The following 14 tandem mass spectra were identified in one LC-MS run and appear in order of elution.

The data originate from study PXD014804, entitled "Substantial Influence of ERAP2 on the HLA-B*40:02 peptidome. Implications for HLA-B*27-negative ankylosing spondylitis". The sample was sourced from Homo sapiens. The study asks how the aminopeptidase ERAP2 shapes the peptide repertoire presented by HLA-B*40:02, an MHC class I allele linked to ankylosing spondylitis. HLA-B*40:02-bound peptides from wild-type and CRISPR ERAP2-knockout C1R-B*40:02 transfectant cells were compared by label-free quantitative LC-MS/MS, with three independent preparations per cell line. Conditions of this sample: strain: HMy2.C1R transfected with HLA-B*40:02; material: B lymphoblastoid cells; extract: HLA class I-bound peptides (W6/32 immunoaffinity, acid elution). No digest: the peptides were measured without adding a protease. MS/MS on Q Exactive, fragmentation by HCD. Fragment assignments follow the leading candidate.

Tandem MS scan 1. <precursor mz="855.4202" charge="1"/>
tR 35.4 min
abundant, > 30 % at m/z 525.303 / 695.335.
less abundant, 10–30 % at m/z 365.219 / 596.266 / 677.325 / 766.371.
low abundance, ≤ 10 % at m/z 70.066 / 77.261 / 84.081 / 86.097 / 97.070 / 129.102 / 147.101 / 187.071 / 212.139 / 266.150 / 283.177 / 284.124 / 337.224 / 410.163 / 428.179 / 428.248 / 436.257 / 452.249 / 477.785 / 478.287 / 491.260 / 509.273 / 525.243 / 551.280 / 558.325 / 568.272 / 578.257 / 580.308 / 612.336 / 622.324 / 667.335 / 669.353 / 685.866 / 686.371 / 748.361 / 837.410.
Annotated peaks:
428.248: y5
525.303: y6
612.336: y7
669.353: y8
187.071: b2
428.179: b5
596.266: b7
695.335: b8
766.371: b9
410.163: b5-H2O
578.257: b7-H2O
677.325: b8-H2O
748.361: b9-H2O
568.272: a7
667.335: a8
837.410: parent-H2O
266.150: int(PPA)
365.219: int(PPAV)
436.257: int(PPAVA)
70.066: Imm-P
Best match: GEGSPPAVAA
Assignment confidence: very high
Modified residues: none; Formula: C36H58N10O14; Error: -0.6 ppm; Backbone bonds with an ion: 7 of 9; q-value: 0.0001; Protein's organism: Homo sapiens; Precursor neutral mass: 854.413 Da

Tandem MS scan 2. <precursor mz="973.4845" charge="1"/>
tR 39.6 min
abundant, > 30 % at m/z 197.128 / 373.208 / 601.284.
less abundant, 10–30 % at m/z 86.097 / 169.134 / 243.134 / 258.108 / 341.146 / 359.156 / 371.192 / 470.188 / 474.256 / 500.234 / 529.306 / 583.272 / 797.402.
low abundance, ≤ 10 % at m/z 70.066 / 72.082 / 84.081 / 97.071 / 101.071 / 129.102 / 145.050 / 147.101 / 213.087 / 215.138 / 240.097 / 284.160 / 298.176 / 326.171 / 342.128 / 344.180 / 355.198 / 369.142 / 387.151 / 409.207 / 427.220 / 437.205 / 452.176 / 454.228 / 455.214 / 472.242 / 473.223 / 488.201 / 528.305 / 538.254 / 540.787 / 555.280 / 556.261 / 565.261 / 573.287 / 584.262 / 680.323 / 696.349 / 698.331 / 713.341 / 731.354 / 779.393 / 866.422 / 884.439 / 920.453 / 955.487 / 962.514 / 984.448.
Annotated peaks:
373.208: y4
474.256: y5
731.354: y7
243.134: b2
371.192: b3
500.234: b4
601.284: b5
698.331: b6
797.402: b7
884.439: b8
355.198: y4-H2O
713.341: y7-H2O
583.272: b5-H2O
584.262: b5-NH3
680.323: b6-H2O
779.393: b7-H2O
866.422: b8-H2O
215.138: a2
472.242: a4
573.287: a5
169.134: int(PV-CO)
197.128: int(PV)
240.097: int(EQ-H2O)
258.108: int(EQ)
284.160: int(PVS)
298.176: int(TPV)
341.146: int(QET-H2O)
359.156: int(QET)
369.142: int(EQE-H2O)
387.151: int(EQE)
427.220: int(ETPV)
488.201: int(EQET)
70.066: Imm-P
72.082: Imm-V
86.097: Imm-L/I
101.071: Imm-Q
Best match: IEQETPVSA
Assignment confidence: very high
Modified residues: none; Formula: C41H68N10O17; Error: +0.9 ppm; Backbone bonds with an ion: 7 of 8; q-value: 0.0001; Protein's organism: Homo sapiens; Precursor neutral mass: 972.477 Da

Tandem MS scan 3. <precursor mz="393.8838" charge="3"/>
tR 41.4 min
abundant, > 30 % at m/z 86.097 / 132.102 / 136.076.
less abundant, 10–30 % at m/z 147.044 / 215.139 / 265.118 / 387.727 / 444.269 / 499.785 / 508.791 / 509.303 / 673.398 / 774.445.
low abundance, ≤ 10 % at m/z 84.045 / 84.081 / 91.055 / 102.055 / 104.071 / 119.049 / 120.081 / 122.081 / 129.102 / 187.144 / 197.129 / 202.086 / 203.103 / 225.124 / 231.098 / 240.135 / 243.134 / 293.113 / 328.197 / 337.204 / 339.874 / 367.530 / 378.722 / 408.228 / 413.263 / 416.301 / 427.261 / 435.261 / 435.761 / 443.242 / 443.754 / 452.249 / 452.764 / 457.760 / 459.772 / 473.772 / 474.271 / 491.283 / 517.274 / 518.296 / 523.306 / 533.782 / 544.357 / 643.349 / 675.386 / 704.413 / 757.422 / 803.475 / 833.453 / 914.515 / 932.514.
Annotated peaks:
132.102: y1
416.301: y3
544.357: y4
673.398: y5
337.204: y5++
774.445: y6
387.727: y6++
444.269: y7++
508.791: y8++
293.113: b2
328.197: y5-H2O++
757.422: y6-NH3
378.722: y6-H2O++
435.261: y7-H2O++
499.785: y8-H2O++
265.118: a2
187.144: int(IT-CO)
197.129: int(IT-H2O)
203.103: int(TE-CO)
215.139: int(IT)
225.124: int(EI-H2O)
231.098: int(TE)
243.134: int(EI)
413.263: int(QRK)
84.045: Imm-E-H2O
84.081: Imm-K-NH3
86.097: Imm-L/I
102.055: Imm-E
136.076: Imm-Y
435.761: y7-H2O++ isotope
Best match: YEITEQRKI
Assignment confidence: very high
Modified residues: none; Formula: C52H86N14O17; Error: +0.0 ppm; Backbone bonds with an ion: 7 of 8; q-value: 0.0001; Protein's organism: Homo sapiens; Precursor neutral mass: 1178.630 Da

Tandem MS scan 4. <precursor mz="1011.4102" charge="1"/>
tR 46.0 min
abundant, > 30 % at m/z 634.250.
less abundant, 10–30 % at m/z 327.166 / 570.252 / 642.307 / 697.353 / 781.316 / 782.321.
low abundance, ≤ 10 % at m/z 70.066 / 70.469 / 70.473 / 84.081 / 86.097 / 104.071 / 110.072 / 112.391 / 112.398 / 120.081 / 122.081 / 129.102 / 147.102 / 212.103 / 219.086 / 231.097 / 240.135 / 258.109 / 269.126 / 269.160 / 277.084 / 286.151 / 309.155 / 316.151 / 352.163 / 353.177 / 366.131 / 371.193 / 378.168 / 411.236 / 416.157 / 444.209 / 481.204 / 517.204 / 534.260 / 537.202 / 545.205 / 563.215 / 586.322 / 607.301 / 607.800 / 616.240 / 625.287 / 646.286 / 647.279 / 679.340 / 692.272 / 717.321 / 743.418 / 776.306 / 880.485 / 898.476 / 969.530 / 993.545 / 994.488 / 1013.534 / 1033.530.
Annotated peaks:
366.131: y3
537.202: y6
634.250: y7
781.316: y8
231.097: b2
378.168: b3
646.286: b7
570.252: y7-CH4SO
616.240: y7-H2O
717.321: y8-CH4SO
212.103: int(PGG)
269.126: int(PGGG)
416.157: int(PGGGM[+15.9949])
545.205: int(PGGGM[+15.9949]E)
70.066: Imm-P
120.081: Imm-F
Best match: TEFPGGGM[+15.9949]EA
Assignment confidence: high
Modified residues: oxidation on M8; Formula: C42H62N10O17S; Error: +1.4 ppm; Backbone bonds with an ion: 4 of 9; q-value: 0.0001; Protein's organism: Homo sapiens; Precursor neutral mass: 1010.403 Da

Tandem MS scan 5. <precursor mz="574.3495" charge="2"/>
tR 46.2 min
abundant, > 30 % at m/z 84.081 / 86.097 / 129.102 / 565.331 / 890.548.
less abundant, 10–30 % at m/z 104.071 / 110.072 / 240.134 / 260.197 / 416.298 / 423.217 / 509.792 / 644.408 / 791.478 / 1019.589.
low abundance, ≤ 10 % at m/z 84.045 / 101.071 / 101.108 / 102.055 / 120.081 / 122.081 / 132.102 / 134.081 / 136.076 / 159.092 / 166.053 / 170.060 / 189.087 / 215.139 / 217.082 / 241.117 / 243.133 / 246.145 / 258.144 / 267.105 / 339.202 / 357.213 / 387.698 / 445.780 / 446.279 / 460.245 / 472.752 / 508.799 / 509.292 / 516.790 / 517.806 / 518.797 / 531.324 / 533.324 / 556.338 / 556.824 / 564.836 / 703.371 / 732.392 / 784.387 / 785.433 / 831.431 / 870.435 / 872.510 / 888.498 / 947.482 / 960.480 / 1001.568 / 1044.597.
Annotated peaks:
132.102: y1
260.197: y2
416.298: y3
531.324: y4
644.408: y5
791.478: y6
890.548: y7
445.780: y7++
1019.589: y8
258.144: b2
357.213: b3
732.392: b6
888.498: b7
508.799: b8++
1001.568: y8-H2O
240.134: b2-H2O
241.117: b2-NH3
339.202: b3-H2O
101.108: a1
84.045: Imm-E-H2O
84.081: Imm-K-NH3
86.097: Imm-L/I
102.055: Imm-E
120.081: Imm-F
446.279: y7++ isotope
Best match: KEVFLDRKL
Assignment confidence: high
Modified residues: none; Formula: C53H90N14O14; Error: +7.3 ppm; Backbone bonds with an ion: 8 of 8; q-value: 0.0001; Protein's organism: Homo sapiens; Precursor neutral mass: 1146.684 Da

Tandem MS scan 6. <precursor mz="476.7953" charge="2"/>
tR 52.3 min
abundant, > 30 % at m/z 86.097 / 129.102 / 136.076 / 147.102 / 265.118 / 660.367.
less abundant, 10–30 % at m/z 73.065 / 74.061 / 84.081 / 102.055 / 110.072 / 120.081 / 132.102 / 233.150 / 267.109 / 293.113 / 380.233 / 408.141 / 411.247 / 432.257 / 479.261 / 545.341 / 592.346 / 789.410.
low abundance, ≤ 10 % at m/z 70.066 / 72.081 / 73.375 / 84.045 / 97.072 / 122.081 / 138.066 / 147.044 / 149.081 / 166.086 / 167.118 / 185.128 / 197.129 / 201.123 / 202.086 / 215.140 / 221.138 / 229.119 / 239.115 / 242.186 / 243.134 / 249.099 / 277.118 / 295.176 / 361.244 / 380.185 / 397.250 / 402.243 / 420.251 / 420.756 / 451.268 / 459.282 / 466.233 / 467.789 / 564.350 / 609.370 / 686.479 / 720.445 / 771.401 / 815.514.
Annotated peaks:
132.102: y1
233.150: y2
361.244: y3
686.479: y6
267.109: b2
479.261: b4
592.346: b5
720.445: b6
411.247: b7++
215.140: y2-H2O
249.099: b2-H2O
402.243: b7-H2O++
239.115: a2
451.268: a4
564.350: a5
467.789: parent-H2O++
72.081: Imm-V
74.061: Imm-T
84.045: Imm-E-H2O
84.081: Imm-K-NH3
86.097: Imm-L/I
102.055: Imm-E
110.072: Imm-H
Best match: HELVIKTL
Assignment confidence: very high
Modified residues: none; Formula: C44H77N11O12; Error: +0.8 ppm; Backbone bonds with an ion: 5 of 7; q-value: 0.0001; Protein's organism: Homo sapiens; Precursor neutral mass: 951.576 Da
Likely also present: YEDISRGL (2+, m/z 476.74): b2 293.113, b3 408.141, y4 432.257, y5 545.341, y6 660.367, y7 789.410

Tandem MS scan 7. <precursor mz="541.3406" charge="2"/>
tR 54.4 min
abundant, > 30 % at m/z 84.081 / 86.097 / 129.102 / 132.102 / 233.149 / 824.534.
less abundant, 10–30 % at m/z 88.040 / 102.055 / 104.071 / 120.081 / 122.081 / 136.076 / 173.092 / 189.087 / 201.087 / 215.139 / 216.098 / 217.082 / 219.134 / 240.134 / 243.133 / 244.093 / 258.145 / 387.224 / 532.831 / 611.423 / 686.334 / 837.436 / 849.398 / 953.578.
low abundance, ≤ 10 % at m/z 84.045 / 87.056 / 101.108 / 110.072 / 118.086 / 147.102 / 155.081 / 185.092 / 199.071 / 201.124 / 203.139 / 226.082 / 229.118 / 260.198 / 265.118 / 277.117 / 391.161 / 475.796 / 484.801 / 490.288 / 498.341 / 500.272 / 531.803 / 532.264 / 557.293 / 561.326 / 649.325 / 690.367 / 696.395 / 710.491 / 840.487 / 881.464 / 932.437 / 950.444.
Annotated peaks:
132.102: y1
498.341: y4
611.423: y5
710.491: y6
824.534: y7
953.578: y8
258.145: b2
475.796: b8++
240.134: b2-H2O
101.108: a1
532.831: parent-NH3++
84.045: Imm-E-H2O
84.081: Imm-K-NH3
86.097: Imm-L/I
87.056: Imm-N
102.055: Imm-E
Best match: KENVIRPIL
Assignment confidence: very high
Modified residues: none; Formula: C49H88N14O13; Error: +1.0 ppm; Backbone bonds with an ion: 6 of 8; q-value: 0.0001; Protein's organism: Homo sapiens; Precursor neutral mass: 1080.667 Da

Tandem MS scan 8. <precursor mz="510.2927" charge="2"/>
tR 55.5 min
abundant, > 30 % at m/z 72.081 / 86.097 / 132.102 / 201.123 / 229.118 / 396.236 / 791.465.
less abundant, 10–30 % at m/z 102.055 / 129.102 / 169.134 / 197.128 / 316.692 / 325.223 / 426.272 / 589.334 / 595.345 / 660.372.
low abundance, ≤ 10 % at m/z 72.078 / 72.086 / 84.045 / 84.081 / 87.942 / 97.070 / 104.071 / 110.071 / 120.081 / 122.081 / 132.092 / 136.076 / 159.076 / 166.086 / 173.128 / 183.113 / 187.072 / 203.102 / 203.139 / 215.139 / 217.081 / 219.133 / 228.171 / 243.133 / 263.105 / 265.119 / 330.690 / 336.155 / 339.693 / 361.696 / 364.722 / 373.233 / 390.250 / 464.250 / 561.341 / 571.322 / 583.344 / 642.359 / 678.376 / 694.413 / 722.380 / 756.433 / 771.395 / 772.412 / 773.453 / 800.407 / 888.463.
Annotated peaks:
132.102: y1
203.139: y2
595.345: y5
694.413: y6
791.465: y7
396.236: y7++
229.118: b2
773.453: y7-H2O
201.123: a2
169.134: int(PV-CO)
197.128: int(PV)
228.171: int(VK)
265.119: int(TY)
325.223: int(PVK)
336.155: int(TYA)
426.272: int(PVKT)
464.250: int(KTYA)
589.334: int(PVKTY)
660.372: int(PVKTYA)
72.081: Imm-V
84.045: Imm-E-H2O
84.081: Imm-K-NH3
86.097: Imm-L/I
102.055: Imm-E
136.076: Imm-Y
Best match: VEPVKTYAL
Assignment confidence: very high
Modified residues: none; Formula: C48H78N10O14; Error: +0.9 ppm; Backbone bonds with an ion: 5 of 8; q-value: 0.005; Protein's organism: Homo sapiens; Precursor neutral mass: 1018.571 Da

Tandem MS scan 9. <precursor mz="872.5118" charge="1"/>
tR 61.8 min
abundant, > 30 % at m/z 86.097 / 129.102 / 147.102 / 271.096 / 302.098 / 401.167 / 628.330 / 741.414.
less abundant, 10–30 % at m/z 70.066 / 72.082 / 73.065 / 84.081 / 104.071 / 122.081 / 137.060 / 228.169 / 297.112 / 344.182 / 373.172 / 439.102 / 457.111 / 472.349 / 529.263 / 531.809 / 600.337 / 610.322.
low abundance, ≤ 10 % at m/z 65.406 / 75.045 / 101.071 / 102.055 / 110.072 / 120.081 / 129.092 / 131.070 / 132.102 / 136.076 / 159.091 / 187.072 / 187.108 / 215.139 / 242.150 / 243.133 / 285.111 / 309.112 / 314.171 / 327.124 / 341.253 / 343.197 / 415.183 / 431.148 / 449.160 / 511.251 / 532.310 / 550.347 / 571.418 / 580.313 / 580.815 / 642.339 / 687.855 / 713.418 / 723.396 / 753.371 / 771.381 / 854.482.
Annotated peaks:
132.102: y1
472.349: y4
571.418: y5
187.072: b2
302.098: b3
401.167: b4
529.263: b5
628.330: b6
741.414: b7
511.251: b5-H2O
610.322: b6-H2O
373.172: a4
600.337: a6
713.418: a7
228.169: int(VK)
341.253: int(KVI)
343.197: int(DVK)
72.082: Imm-V
84.081: Imm-K-NH3
86.097: Imm-L/I
102.055: Imm-E
Best match: GEDVKVIL
Assignment confidence: very high
Modified residues: none; Formula: C39H69N9O13; Error: +3.5 ppm; Backbone bonds with an ion: 6 of 7; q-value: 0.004; Protein's organism: Homo sapiens; Precursor neutral mass: 871.505 Da

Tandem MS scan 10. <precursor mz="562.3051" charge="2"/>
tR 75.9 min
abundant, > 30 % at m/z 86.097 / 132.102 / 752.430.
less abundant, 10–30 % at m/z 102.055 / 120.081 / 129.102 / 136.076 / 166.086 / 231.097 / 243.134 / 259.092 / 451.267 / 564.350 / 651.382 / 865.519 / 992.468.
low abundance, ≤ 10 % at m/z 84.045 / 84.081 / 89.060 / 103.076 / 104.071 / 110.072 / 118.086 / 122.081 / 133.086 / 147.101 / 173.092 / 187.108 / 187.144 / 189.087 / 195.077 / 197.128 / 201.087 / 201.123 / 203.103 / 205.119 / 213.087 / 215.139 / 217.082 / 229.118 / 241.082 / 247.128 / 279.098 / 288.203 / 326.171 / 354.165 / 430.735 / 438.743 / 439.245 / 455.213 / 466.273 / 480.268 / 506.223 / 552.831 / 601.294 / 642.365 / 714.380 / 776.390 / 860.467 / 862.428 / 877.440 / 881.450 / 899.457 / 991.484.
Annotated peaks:
132.102: y1
288.203: y2
451.267: y3
564.350: y4
651.382: y5
752.430: y6
865.519: y7
259.092: b2
241.082: b2-H2O
354.165: b3-H2O
455.213: b4-H2O
102.055: a1
231.097: a2
187.144: int(IT-CO)
189.087: int(TS)
197.128: int(IT-H2O)
201.123: int(SI)
215.139: int(IT)
243.134: int(EI)
84.045: Imm-E-H2O
86.097: Imm-L/I
136.076: Imm-Y
Best match: EEITSIYRL
Assignment confidence: very high
Modified residues: none; Formula: C50H82N12O17; Error: +3.2 ppm; Backbone bonds with an ion: 7 of 8; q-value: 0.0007; Protein's organism: Homo sapiens; Precursor neutral mass: 1122.596 Da

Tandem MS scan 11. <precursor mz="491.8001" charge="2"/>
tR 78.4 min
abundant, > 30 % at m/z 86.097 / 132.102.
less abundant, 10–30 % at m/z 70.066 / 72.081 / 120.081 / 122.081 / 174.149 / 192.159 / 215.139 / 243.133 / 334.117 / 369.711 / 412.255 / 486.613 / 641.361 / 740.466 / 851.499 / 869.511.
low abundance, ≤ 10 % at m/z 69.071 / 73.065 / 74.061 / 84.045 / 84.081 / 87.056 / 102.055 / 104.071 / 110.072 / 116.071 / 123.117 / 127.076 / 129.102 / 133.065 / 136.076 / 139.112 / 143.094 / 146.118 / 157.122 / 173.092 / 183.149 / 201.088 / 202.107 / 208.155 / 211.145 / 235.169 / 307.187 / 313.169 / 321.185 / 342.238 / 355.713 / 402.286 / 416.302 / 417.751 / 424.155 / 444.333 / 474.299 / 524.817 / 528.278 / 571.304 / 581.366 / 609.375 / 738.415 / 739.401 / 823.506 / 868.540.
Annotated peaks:
132.102: y1
342.238: y3
740.466: y6
869.511: y7
243.133: b2
528.278: b4
641.361: b5
321.185: b5++
738.415: b6
369.711: b6++
851.499: b7
215.139: a2
823.506: a7
183.149: int(LP-CO)
211.145: int(LP)
70.066: Imm-P
84.045: Imm-E-H2O
86.097: Imm-L/I
102.055: Imm-E
Best match: IEERLPIL
Assignment confidence: very high
Modified residues: none; Formula: C45H79N11O13; Error: -0.2 ppm; Backbone bonds with an ion: 6 of 7; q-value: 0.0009; Protein's organism: Homo sapiens; Precursor neutral mass: 981.586 Da

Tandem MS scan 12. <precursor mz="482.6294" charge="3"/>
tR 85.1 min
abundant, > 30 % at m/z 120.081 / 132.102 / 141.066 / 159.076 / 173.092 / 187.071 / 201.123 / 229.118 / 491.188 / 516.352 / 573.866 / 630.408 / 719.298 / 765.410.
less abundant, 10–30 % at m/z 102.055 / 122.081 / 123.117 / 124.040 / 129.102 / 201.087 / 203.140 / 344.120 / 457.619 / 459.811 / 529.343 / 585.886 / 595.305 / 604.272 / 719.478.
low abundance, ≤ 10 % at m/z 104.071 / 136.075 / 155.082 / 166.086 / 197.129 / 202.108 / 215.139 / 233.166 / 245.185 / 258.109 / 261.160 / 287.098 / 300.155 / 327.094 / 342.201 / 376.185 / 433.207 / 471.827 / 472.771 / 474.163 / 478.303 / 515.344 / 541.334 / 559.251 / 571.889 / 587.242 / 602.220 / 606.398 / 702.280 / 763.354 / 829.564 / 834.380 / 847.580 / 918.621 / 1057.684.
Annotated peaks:
203.140: y2
478.303: y4
606.398: y5
719.478: y6
847.580: y7
918.621: y8
459.811: y8++
516.352: y9++
573.866: y10++
630.408: y11++
187.071: b2
300.155: b3
159.076: a2
342.201: int(IDL)
102.055: Imm-E
120.081: Imm-F
Best match: GEIDLAKLKKFIA
Assignment confidence: very high
Modified residues: none; Formula: C68H116N16O18; Error: +0.7 ppm; Backbone bonds with an ion: 9 of 12; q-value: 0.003; Protein's organism: Homo sapiens; Precursor neutral mass: 1444.866 Da

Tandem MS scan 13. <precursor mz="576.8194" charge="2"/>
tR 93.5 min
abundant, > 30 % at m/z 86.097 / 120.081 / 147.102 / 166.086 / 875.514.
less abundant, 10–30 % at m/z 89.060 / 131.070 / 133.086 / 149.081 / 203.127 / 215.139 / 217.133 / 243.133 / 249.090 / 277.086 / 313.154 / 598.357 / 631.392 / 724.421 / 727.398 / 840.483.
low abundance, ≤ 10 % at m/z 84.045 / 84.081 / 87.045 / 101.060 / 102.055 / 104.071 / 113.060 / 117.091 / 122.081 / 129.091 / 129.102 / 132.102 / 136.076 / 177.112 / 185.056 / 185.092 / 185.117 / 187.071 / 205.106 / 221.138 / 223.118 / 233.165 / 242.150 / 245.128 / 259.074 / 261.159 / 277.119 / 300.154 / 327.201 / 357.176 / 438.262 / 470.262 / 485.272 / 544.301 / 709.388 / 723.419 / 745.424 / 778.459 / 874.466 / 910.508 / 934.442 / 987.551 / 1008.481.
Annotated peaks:
166.086: y1
313.154: y2
910.508: y7
243.133: b2
485.272: b4
598.357: b5
727.398: b6
840.483: b7
987.551: b8
709.388: b6-H2O
215.139: a2
233.165: int(LF-CO)
261.159: int(LF)
357.176: int(NIE)
470.262: int(NIEL)
84.045: Imm-E-H2O
84.081: Imm-K-NH3
86.097: Imm-L/I
102.055: Imm-E
120.081: Imm-F
Best match: IEKNIELFF
Assignment confidence: very high
Modified residues: none; Formula: C56H85N11O15; Error: +1.4 ppm; Backbone bonds with an ion: 6 of 8; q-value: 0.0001; Protein's organism: Homo sapiens; Precursor neutral mass: 1151.624 Da

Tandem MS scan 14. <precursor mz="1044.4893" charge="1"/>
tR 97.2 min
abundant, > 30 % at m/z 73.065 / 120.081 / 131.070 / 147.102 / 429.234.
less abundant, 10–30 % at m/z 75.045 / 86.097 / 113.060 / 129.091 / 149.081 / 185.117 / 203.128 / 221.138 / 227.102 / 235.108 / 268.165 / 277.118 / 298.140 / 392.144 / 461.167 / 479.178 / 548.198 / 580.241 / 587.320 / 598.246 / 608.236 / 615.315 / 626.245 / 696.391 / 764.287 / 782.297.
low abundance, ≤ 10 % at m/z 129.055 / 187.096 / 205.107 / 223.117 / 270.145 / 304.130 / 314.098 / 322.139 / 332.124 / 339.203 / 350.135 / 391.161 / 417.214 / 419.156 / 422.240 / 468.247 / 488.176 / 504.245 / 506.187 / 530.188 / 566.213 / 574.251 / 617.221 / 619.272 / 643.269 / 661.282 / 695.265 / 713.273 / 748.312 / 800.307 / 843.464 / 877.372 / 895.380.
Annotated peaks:
277.118: b2
392.144: b3
479.178: b4
626.245: b5
713.273: b6
800.307: b7
461.167: b4-H2O
608.236: b5-H2O
695.265: b6-H2O
782.297: b7-H2O
895.380: b8-H2O
598.246: a5
304.130: int(SFS-H2O)
322.139: int(SFS)
332.124: int(DSF-H2O)
350.135: int(DSF)
86.097: Imm-L/I
120.081: Imm-F
Best match: FEDSFSSIL
Assignment confidence: very high
Modified residues: none; Formula: C48H69N9O17; Error: +0.8 ppm; Backbone bonds with an ion: 6 of 8; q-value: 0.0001; Protein's organism: Homo sapiens; Precursor neutral mass: 1043.482 Da
Likely also present: AEFPGLPEAL (1+, m/z 1043.54): y4 429.234, b6 615.315, y7 696.391, y8 843.464